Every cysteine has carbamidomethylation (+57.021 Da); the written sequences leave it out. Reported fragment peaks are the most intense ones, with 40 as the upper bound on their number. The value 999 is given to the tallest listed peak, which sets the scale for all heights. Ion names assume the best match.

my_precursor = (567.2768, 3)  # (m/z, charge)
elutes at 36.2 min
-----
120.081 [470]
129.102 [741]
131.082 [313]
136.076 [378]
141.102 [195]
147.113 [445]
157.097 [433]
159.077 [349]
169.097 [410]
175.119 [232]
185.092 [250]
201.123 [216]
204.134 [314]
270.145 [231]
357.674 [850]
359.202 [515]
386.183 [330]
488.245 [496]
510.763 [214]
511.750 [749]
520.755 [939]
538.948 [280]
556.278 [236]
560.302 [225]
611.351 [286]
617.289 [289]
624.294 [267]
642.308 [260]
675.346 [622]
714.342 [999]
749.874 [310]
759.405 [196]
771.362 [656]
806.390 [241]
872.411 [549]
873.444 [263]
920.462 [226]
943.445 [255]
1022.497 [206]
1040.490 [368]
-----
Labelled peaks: 131.082 a2, 141.102 int AP-28, 157.097 int PS-28, 159.077 b2, 169.097 int AP, 175.119 y1, 185.092 int PS, 270.145 int PAT, 357.674 y6(2+), 359.202 y3, 386.183 y7(2+), 488.245 y4, 511.750 y10-18(2+), 520.755 y10(2+), 556.278 y11(2+), 617.289 y5, 642.308 b7-18, 714.342 y6, 771.362 y7, 872.411 y8, 943.445 y9, 1022.497 y10-18, 1040.490 y10
Proposed sequence: GTSTELAPATGPEEPSR
Posterior probability: 0.99
Formula: C70H114N20O29
Share of listed intensity explained: 64%
Bonds covered: 11 of 16
Residues whose order the peaks leave open: G1-T2, S3-L6, P15-S16

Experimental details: This sample is of Homo sapiens origin. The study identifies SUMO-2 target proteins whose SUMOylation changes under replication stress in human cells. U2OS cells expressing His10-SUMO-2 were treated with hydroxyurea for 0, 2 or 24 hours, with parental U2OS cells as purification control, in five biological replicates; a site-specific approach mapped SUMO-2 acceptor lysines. Conditions of this sample: strain: U2OS; treatment: untreated; time: 0 h; extract: His10-SUMO-2 conjugate purification (denaturing). Proteins were cut into peptides with trypsin. The fragments were produced by HCD.